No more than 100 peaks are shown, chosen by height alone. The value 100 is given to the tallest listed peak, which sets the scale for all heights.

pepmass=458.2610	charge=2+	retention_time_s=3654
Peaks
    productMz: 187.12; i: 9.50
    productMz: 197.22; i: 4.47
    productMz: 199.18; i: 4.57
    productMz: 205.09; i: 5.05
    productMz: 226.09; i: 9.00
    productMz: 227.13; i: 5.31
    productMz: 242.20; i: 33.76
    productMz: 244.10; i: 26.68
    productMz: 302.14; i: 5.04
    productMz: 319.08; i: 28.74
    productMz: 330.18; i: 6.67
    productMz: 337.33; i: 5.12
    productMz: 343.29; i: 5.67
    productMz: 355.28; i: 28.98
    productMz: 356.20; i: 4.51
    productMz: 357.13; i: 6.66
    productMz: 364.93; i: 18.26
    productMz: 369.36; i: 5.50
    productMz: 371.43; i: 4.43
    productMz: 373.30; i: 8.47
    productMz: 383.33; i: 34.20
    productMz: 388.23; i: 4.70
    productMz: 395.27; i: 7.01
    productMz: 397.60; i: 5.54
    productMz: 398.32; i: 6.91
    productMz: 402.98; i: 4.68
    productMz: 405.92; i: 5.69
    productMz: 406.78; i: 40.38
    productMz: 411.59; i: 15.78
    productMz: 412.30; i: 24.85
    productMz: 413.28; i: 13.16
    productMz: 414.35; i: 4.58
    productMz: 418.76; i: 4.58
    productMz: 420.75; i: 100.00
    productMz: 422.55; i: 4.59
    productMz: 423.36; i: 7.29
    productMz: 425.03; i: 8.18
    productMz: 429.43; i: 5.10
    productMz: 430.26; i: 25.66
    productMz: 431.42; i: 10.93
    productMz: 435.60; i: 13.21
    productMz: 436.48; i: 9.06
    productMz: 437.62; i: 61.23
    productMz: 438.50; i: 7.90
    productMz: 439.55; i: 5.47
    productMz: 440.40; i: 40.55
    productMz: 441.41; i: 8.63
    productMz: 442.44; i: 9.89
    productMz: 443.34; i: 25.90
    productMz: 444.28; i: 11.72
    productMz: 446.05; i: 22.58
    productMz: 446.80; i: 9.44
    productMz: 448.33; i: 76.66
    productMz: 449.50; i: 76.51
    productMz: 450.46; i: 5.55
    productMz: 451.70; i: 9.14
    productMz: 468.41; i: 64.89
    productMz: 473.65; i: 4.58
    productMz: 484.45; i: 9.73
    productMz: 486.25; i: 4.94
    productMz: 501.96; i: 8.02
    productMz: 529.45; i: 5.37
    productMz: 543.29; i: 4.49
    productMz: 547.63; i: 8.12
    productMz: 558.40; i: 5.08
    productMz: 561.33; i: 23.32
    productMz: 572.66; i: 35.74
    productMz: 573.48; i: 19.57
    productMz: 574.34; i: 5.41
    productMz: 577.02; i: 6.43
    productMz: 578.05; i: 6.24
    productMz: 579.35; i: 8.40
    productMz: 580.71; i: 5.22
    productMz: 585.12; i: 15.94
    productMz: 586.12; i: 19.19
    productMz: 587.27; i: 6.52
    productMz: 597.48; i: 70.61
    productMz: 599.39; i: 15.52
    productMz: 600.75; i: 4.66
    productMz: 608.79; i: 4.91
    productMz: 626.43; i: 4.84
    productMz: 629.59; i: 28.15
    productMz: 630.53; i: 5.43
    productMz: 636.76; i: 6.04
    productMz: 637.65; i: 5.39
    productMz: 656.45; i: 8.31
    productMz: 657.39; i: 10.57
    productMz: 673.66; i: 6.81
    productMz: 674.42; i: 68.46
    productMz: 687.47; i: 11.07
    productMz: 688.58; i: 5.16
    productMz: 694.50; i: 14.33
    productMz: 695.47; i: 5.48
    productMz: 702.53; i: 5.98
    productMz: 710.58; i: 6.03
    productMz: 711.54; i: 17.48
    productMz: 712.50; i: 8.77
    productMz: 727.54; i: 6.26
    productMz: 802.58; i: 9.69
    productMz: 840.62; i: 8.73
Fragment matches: y2 at 205.09 | y3 at 319.08 | y4 at 448.33 | y5 at 561.33 | y6 at 674.42 | y7 at 802.58 | b2 at 242.20 | b3 at 355.28 | b4 at 468.41 | b5 at 597.48 | b6 at 711.54 | b7 at 840.62 | y2-H2O at 187.12 | y3-NH3 at 302.14 | y4-H2O at 430.26 | y5-H2O at 543.29 | y6-NH3 at 657.39 | b3-H2O at 337.33 | b6-NH3 at 694.50 | b3 isotope at 356.20 | b6-NH3 isotope at 695.47 | b6 isotope at 712.50
Best hit: LKLLENEG (prob. 99%)
PTMs: none
Calculated monoisotopic mass: 914.5073 Da
Precursor mass error: +0.2 ppm
Explained intensity: 34%
Backbone bonds with an ion: 7 of 7
Species: Staphylococcus aureus
Observed mass: 914.507 Da
Order taken from the database: none

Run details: Organism: Staphylococcus aureus subsp. aureus str. Newman. Proteolysis: trypsin. Precursor fragmentation: CID. Fragment tolerance: 0.5 m/z.